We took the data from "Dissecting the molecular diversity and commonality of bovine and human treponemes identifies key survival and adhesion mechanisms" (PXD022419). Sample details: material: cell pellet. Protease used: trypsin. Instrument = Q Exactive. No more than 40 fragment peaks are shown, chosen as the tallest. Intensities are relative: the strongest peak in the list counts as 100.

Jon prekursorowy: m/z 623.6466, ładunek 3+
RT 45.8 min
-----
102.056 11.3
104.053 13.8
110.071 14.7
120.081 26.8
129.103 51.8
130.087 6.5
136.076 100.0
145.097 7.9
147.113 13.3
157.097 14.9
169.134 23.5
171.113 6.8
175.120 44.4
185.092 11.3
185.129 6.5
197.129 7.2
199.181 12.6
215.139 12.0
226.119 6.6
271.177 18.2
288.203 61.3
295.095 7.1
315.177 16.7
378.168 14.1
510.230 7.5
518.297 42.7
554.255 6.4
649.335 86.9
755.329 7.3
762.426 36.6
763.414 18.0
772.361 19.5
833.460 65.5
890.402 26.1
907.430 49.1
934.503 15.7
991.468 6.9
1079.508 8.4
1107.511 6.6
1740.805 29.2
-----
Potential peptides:
- KEDRENYTALMTELR, probability 0.99
Monoisotopic mass: 1867.9098 Da | Error: +4.4 ppm | Bond coverage: 9 of 14 | Measured neutral mass: 1867.918 Da | Residues whose order the peaks leave open: E2-N6, T12-E13
Annotated peaks:
- 102.06: immonium E
- 104.05: immonium M
- 136.08: immonium Y
- 175.12: y1
- 185.13: int. AL
- 271.18: y2-NH3
- 288.20: y2
- 378.17: b6-NH3++
- 510.23: b8-NH3++
- 518.30: y4
- 554.26: b9++
- 649.34: y5
- 755.33: b6-NH3
- 762.43: y6
- 772.36: b6
- 833.46: y7
- 934.50: y8
- 1079.51: a9
- 1107.51: b9
- 1740.81: y14